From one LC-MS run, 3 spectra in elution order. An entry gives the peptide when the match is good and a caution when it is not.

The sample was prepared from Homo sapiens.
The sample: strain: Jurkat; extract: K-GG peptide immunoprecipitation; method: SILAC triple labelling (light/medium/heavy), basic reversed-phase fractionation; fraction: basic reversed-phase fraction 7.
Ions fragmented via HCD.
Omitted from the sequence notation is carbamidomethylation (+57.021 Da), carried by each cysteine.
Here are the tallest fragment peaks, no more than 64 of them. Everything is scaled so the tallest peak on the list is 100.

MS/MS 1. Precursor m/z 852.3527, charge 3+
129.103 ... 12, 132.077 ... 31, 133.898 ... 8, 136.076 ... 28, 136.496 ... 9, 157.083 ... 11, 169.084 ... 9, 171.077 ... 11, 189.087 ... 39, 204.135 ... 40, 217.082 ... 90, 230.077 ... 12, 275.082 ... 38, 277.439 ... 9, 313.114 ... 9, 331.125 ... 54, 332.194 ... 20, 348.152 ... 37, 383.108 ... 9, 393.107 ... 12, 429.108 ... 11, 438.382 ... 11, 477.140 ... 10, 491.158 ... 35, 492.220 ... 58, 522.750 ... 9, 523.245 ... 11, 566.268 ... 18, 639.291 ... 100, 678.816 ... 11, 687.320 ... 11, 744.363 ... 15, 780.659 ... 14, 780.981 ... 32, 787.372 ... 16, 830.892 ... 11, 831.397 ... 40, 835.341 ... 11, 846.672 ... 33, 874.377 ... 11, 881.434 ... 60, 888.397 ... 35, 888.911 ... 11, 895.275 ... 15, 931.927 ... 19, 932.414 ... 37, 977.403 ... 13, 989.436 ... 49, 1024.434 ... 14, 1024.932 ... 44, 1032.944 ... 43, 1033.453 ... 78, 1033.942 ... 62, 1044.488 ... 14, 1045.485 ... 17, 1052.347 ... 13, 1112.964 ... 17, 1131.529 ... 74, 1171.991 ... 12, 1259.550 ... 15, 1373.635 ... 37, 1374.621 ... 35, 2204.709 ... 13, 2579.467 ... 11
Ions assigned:
m/z 881.434: y7
m/z 1044.488: y8
m/z 522.750: y8^2
m/z 1131.529: y9
m/z 566.268: y9^2
m/z 1373.635: y11
m/z 687.320: y11^2
m/z 787.372: y13^2
m/z 830.892: y14^2
m/z 888.397: y15^2
m/z 931.927: y16^2
m/z 989.436: y17^2
m/z 1032.944: y18^2
m/z 1112.964: y19^2
m/z 217.082: b2
m/z 331.125: b3
m/z 491.158: b4
m/z 895.275: b8
m/z 678.816: y11-17^2
m/z 1024.434: y18-17^2
m/z 313.114: b3-18
m/z 189.087: a2
m/z 846.672: precursor-17^3
m/z 136.076: imm(Y)
m/z 1033.453: y18^2+i
m/z 1045.485: y8+i
Match: TDNCSDSDSSLNQSYKFCQ(deam)GKL
Assignment confidence: fairly high
Other candidates: none close

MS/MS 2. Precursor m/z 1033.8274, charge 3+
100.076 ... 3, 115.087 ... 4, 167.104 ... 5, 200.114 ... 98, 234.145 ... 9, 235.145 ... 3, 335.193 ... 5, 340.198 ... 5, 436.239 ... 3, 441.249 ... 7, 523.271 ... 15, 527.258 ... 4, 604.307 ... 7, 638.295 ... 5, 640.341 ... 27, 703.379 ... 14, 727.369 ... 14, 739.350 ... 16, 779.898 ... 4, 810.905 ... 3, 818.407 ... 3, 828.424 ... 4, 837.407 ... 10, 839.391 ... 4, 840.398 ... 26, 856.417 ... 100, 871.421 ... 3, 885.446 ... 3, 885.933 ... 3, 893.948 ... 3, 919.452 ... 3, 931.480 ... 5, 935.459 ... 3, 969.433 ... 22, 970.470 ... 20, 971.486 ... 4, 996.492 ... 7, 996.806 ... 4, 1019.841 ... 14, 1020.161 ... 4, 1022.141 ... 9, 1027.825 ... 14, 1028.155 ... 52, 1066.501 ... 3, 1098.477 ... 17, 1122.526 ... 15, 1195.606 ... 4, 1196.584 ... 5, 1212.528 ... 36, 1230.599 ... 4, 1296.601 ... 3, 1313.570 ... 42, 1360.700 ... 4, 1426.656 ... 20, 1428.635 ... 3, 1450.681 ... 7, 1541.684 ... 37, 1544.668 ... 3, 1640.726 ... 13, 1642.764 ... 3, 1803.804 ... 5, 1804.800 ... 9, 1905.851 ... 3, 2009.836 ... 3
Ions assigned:
m/z 234.145: y2
m/z 335.193: y3
m/z 436.239: y4
m/z 523.271: y5
m/z 638.295: y6
m/z 739.350: y7
m/z 840.398: y8
m/z 969.433: y9
m/z 1098.477: y10
m/z 1212.528: y11
m/z 1313.570: y12
m/z 1426.656: y13
m/z 1541.684: y14
m/z 1640.726: y15
m/z 1803.804: y16
m/z 640.341: b5
m/z 828.424: b14-17^2
m/z 1027.825: precursor-17^3
m/z 1028.155: precursor-17^3+i
m/z 1804.800: y16+i
Match: RRPETISEPKTYVDLTNEETTDSTTSK selected as M+1
Assignment confidence: fairly high
Other candidates: none close

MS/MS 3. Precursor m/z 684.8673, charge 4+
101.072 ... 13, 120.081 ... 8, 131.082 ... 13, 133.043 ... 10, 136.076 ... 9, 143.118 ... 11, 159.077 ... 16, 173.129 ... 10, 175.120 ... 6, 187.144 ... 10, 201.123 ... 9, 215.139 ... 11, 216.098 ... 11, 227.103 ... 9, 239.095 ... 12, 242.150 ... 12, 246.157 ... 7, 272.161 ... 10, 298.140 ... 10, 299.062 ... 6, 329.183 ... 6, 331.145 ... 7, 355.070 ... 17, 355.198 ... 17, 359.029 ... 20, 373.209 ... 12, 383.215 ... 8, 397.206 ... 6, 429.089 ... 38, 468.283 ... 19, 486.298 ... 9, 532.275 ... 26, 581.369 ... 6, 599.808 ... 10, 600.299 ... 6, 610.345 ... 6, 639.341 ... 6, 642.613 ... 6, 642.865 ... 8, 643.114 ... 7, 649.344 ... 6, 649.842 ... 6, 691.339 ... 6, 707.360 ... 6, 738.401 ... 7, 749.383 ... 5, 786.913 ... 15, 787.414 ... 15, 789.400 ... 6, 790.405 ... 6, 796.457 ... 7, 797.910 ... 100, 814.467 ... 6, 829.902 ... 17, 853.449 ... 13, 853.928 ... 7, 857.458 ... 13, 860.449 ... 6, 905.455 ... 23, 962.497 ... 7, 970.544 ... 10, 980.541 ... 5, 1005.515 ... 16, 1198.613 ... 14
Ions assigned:
m/z 980.541: y8
m/z 1198.613: y10
m/z 599.808: y10^2
m/z 649.344: y11^2
m/z 749.383: y13^2
m/z 797.910: y14^2
m/z 532.275: y14^3
m/z 905.455: y16^2
m/z 1005.515: y18^2
m/z 159.077: b2
m/z 272.161: b3
m/z 373.209: b4
m/z 486.298: b5
m/z 814.467: b8
m/z 789.400: y14-17^2
m/z 853.449: y15-17^2
m/z 355.198: b4-18
m/z 468.283: b5-18
m/z 581.369: b6-18
m/z 796.457: b8-18
m/z 131.082: a2
m/z 397.206: internal PEAV
m/z 649.842: y11^2+i
Match: SALTILQSLSQPEAVSMKQN(deam)LHARI
Assignment confidence: low
Other candidates: SALTILQSLSQPEAVSMKQ(deam)NLHARI - low